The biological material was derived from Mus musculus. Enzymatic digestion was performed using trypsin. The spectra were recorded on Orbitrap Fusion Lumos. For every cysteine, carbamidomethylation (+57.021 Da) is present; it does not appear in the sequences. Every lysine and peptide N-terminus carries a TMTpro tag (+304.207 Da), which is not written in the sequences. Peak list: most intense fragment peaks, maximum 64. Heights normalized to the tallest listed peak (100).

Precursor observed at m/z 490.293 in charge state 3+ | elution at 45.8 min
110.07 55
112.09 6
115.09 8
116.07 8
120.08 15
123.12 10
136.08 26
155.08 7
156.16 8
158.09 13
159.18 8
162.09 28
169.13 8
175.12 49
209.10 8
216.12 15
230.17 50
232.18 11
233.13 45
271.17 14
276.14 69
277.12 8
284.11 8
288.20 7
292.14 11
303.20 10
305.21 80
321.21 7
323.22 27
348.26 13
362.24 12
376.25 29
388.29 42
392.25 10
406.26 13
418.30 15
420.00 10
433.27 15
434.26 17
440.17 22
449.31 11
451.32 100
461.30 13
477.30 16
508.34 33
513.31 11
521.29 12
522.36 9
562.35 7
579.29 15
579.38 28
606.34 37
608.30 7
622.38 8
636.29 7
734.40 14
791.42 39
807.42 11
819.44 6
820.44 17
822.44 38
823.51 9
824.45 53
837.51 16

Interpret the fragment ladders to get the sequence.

Precursor m/z 490.293, charge 3+, neutral mass 1467.857 Da.

y series read C-terminus first; origin at water plus a proton (19.018):
y1 451.32: +432.30 = K(+304.21)
y2 508.34: +57.02 = G
y3 579.38: +71.04 = A
Taking the last y ion from MH+ leaves 889.48 = an open gap

With a proton (1.007) as the starting point, the b ladder from the N-terminus reads:
b1 406.26: +405.25 = T with the terminal +304.21
b2 477.30: +71.04 = A
b3 606.34: +129.04 = E
b? 734.40: +128.06 = a gap that may be Q, or A + G (this step gives no order)
b? 791.42: +57.02 = G

The complement of y 579.38 lies 99.07 from b 791.42: V

From these steps alone: TAE(128.06 Da)GVAGK.

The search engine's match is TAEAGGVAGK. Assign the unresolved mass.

The gap of 128.06 is AG, calculated 128.059.
The whole peptide comes to 1467.854 Da, against 1467.857 measured.

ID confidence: confident
What each peak is: {"305.21": "intact tag", "406.26": "b1", "449.31": "a2", "451.32": "y1", "477.30": "b2", "508.34": "y2", "562.35": "y3-NH3", "579.38": "y3", "606.34": "b3", "734.40": "b5", "791.42": "b6"}